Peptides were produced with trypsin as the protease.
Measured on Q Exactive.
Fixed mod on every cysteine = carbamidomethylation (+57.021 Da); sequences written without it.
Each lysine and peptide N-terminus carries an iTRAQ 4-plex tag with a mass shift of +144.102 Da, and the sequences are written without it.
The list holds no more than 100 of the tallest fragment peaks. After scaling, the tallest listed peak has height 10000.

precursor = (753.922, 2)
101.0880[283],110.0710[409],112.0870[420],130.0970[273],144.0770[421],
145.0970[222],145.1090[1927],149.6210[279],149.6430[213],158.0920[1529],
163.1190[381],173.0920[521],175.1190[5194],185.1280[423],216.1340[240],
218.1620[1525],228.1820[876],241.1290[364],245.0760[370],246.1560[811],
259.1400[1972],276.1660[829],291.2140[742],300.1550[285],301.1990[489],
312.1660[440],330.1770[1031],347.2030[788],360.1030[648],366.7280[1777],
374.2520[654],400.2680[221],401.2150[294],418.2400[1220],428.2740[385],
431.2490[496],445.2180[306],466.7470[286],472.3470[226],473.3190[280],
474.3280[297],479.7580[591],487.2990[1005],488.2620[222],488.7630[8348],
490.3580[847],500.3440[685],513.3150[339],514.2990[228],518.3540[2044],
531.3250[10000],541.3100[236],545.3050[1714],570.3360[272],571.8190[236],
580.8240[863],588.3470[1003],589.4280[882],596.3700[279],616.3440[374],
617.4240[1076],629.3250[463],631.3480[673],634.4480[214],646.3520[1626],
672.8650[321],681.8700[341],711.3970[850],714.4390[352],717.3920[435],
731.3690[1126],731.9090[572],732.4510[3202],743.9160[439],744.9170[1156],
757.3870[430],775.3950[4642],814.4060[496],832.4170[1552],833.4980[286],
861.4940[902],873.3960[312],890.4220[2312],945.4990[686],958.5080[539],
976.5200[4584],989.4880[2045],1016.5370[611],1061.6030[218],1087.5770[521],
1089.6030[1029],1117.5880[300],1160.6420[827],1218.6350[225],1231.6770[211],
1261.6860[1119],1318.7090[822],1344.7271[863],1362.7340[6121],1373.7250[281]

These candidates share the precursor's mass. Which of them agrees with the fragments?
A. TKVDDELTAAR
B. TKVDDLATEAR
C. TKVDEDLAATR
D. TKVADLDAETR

C, which is TKVDEDLAATR.

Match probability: 99%
What each peak is: 112.09 R-NH3 immonium; 145.10 internal AT-CO; 145.11 intact tag; 158.09 y1-NH3; 173.09 internal AT; 175.12 y1; 185.13 internal LA; 218.16 a1; 245.08 internal DE; 246.16 b1; 259.14 y2-NH3; 276.17 y2; 300.16 internal DLA; 330.18 y3-NH3; 347.20 y3; 360.10 internal DED; 401.22 y4-NH3; 418.24 y4; 431.25 b5^2+; 479.76 b6-H2O^2+; 487.30 internal KVD; 488.76 b6^2+; 490.36 a2; 500.34 b2-H2O; 513.32 y5-H2O; 514.30 y5-NH3; 518.35 b2; 531.33 y5; 545.31 b7^2+; 571.82 b8-H2O^2+; 580.82 b8^2+; 589.43 a3; 616.34 b9^2+; 617.42 b3; 629.33 y6-NH3; 631.35 y10^2+; 646.35 y6; 714.44 b4-H2O; 732.45 b4; 744.92 precursor-H2O^2+; 757.39 y7-H2O; 775.40 y7; 833.50 a5; 861.49 b5; 873.40 y8-NH3; 890.42 y8; 958.51 b6-H2O; 976.52 b6; 989.49 y9; 1061.60 a7; 1089.60 b7; 1160.64 b8; 1231.68 b9; 1261.69 y10